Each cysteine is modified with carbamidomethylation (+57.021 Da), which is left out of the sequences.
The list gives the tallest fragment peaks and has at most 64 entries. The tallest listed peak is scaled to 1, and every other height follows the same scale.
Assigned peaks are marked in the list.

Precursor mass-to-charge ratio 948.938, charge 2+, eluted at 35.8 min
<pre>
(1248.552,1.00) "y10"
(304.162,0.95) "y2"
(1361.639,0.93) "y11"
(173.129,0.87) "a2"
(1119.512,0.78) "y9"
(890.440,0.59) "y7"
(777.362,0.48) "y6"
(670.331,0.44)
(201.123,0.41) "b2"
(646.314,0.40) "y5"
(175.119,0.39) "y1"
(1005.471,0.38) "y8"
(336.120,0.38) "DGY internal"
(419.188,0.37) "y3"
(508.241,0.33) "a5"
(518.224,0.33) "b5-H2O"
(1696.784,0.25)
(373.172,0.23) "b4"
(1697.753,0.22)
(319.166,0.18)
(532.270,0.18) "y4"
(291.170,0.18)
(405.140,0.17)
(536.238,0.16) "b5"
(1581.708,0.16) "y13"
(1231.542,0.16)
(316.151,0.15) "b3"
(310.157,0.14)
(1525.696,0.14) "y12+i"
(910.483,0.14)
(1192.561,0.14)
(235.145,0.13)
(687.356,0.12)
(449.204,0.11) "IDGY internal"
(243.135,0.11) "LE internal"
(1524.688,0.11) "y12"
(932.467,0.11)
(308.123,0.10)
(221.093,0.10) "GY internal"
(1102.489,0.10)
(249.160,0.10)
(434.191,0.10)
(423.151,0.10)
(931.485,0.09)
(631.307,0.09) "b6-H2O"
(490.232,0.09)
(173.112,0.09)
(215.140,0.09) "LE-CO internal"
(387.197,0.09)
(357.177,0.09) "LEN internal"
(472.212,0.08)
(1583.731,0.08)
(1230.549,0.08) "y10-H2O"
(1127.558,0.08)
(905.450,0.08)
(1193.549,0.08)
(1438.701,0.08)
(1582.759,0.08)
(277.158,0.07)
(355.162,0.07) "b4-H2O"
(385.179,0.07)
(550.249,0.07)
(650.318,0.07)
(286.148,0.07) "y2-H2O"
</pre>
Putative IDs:
1) SIDGYLENDLMNIDER | 0.99
Modifications: none | Chemical formula: C79H125N21O31S | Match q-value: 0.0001 | Measured neutral mass: 1895.861 Da

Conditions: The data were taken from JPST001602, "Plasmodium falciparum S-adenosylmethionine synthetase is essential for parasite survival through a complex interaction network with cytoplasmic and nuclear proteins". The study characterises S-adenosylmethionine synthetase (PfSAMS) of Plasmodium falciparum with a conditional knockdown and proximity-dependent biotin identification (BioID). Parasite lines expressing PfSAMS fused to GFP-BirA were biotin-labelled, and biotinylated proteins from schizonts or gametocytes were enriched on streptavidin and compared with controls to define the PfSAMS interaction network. Sample details: organism: Plasmodium falciparum; strain: NF54; extract: streptavidin pull-down of biotinylated proteins; method: nanoLC-MS/MS Orbitrap Exploris 480 DDA positive mode. For digestion, trypsin was used. Peptides were fragmented with HCD.